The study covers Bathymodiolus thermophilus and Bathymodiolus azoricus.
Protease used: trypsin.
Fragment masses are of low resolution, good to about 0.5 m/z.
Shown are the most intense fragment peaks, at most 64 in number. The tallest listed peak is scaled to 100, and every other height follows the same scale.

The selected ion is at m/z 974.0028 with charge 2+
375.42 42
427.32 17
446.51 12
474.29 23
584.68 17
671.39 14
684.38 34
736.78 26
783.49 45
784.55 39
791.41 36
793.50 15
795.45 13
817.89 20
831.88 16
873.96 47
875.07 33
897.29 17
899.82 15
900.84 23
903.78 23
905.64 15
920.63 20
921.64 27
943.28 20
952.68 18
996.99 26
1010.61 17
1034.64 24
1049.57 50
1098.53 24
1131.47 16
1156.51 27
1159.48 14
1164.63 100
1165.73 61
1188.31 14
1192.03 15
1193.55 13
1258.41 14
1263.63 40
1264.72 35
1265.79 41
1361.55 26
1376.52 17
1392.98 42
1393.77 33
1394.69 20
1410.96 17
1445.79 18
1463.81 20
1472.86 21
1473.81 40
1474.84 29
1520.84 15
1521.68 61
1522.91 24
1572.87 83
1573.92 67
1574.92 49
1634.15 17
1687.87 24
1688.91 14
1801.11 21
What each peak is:
* 375.42 = y3 +DLK
* 474.29 = y4 +V
* 791.41 = y7 +GFL
* 920.63 = y8 +E
* 1049.57 = y9 +E
* 1164.63 = y10 +D
* 1263.63 = y11 +V
* 1463.81 = y13 +AE
* 1520.84 = y14 +G
* 873.96 = y16(2+) +IL
* 427.32 = b4
* 684.38 = b7 +GAE
* 783.49 = b8 +V
* 1156.51 = b11 +DEE
* 1473.81 = b14 +GFL
* 1572.87 = b15 +V
* 1687.87 = b16 +D
* 1445.79 = y13-H2O or a14
* 1165.73 = y10+i
* 1264.72 = y11+i
* 1474.84 = b14+i
* 1573.92 = b15+i
* 1688.91 = b16+i
Putative peptide: AEILGAEVDEEGFLVDLK - very high
PTMs: none
Molecular formula: C87H139N19O31
Calculated mass: 1945.9884 Da
Precursor error: +1.3 ppm
Explained intensity: 49%
Bonds covered: 11 of 17
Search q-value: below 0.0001
Observed mass: 1945.991 Da
Residues the ladder does not order: A1-E2, A6-E7, G12-L14, L17-K18